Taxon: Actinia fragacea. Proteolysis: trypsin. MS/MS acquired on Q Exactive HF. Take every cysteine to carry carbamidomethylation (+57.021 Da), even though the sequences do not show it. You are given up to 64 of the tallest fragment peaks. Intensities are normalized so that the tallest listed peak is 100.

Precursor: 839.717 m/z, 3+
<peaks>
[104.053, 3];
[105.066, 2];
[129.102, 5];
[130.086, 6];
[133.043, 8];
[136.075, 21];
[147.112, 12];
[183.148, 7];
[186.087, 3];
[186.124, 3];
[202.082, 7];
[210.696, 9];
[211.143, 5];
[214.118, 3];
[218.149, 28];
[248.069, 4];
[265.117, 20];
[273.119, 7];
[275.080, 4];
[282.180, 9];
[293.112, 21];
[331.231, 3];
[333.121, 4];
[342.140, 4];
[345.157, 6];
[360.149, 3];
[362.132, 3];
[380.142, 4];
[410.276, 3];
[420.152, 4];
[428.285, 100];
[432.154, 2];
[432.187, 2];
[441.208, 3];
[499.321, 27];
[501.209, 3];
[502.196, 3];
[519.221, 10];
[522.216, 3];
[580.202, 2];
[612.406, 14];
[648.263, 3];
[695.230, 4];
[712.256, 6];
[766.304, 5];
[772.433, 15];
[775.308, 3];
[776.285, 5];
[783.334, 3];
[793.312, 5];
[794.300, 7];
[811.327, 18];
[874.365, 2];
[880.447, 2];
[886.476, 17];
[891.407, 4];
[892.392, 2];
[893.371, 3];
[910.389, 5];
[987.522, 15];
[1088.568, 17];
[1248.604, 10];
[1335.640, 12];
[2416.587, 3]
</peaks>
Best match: YESSMNVVSNASCTTNCLAPIAK
P(correct): 99%
Intensity explained: 88% | Backbone bonds with an ion: 17 of 22 | From protein: Glyceraldehyde-3-phosphate dehydrogenase (LOC116300146, A0A6P8I9T7) | Position in protein: 139-161
Assignments:
y(4)	428.285
y(2)	218.149
y(5)	499.321
b(2)	293.112
Y immonium	136.075
a(2)	265.117
b(7)	811.327
y(8)	886.476
y(10)	1088.568
y(7)	772.433
y(9)	987.522
y(6)	612.406
y(12)	1335.640
y(1)	147.112
y(11)	1248.604
internal LAP	282.180
C(cam) immonium	133.043
b(7)-NH3	794.300
internal SN	202.082
internal PI-CO	183.148
internal SNA	273.119
y(1)-NH3	130.086
internal MNV	345.157
b(6)	712.256
b(7)-H2O	793.312
b(8)	910.389
y(1)-H2O	129.102
internal PI	211.143
b(6)-NH3	695.230
internal SSMN	420.152
b(3)	380.142
internal NC	275.080
internal SC	248.069
internal SMN	333.121
y(3)	331.231
y(4)-H2O	410.276
b(3)-H2O	362.132
a(7)	783.334
internal NV	214.118
M immonium	104.053
internal NA	186.087
internal NV-CO	186.124
b(8)-NH3	893.371
internal SNAS	360.149
b(5)-H2O	580.202
internal SMNV	432.187
b(8)-H2O	892.392